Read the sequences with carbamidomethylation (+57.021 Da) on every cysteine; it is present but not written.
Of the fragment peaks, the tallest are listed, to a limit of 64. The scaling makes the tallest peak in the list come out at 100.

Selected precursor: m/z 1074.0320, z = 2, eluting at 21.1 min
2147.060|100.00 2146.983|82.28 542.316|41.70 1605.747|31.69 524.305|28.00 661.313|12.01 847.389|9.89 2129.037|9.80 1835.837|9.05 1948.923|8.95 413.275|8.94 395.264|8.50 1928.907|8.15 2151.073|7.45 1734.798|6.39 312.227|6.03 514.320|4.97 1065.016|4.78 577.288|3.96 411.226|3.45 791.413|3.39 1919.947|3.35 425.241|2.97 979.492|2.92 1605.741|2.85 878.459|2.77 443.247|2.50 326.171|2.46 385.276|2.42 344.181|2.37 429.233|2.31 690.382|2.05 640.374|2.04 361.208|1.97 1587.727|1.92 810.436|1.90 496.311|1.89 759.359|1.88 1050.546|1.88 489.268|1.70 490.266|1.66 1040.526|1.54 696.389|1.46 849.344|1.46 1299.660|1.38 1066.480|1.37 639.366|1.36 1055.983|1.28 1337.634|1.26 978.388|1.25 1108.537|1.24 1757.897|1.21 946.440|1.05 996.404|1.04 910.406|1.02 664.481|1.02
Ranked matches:
* VVITEPGNTEFLWGDQVDK (0.99)
Calculated monoisotopic mass: 2146.0582 Da; Matched intensity: 64%; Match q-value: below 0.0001; Protein: DNA-directed RNA polymerase subunit beta' (rpoC, B2UQY1); Taxon: Akkermansia muciniphila; Observed mass: 2146.049 Da; Stretches of unproven order: T9-E10, F11-L12, G14-D15, V17-K19
Assigned peaks: b(3) at 312.227, y(3)-NH3 at 344.181, y(3) at 361.208, b(4)-H2O at 395.264, b(4) at 413.275, int. VITE at 443.247, y(4) at 489.268, a(5) at 514.320, b(5)-H2O at 524.305, b(5) at 542.316, b(6) at 639.366, y(6) at 661.313, b(7) at 696.389, b(8) at 810.436, y(7) at 847.389, b(10) at 1040.526, prec-H2O^2+ at 1065.016, y(11) at 1337.634, y(14)-H2O at 1587.727, y(14) at 1605.747, y(15) at 1734.798, y(16) at 1835.837, y(17) at 1948.923, prec at 2147.060

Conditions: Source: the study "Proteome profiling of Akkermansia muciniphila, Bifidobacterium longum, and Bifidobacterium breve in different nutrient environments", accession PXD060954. Origin (species): Akkermansia muciniphila ATCC BAA-835. Sample details: strain: ATCC BAA-835; treatment: monoculture; medium: BHI base medium; material: cell pellet; time: 24 h. The digest was prepared with trypsin. The peptides were measured on timsTOF Pro.